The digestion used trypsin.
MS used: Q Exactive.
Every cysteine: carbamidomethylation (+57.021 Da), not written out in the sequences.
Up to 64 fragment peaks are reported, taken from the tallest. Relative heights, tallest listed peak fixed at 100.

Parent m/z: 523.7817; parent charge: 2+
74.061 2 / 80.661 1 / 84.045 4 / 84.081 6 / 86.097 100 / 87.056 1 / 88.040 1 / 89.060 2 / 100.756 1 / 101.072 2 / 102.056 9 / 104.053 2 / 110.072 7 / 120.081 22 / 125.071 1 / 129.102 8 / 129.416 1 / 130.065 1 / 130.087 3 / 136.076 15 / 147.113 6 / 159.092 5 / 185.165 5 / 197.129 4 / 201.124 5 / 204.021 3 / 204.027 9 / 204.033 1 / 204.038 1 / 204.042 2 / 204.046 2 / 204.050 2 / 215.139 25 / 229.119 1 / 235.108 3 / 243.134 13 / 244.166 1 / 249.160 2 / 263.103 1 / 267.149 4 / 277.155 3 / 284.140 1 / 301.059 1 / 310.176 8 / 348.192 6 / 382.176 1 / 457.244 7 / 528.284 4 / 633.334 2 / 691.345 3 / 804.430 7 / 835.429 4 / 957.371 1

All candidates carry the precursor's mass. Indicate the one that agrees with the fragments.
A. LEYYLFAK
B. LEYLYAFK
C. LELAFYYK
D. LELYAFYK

D - LELYAFYK.

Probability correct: 99%
Annotated peaks: imm. E-18 (84.05), imm. K-17 (84.08), imm. L/I (86.10), imm. E (102.06), imm. F (120.08), y1-18 (129.10), y1-17 (130.09), imm. Y (136.08), y1 (147.11), a2 (215.14), internal YA (235.11), b2 (243.13), internal LY-28 (249.16), internal LY (277.16), y2 (310.18), internal LYA (348.19), internal YAF (382.18), y3 (457.24), y4 (528.28), y5 (691.35), y6 (804.43)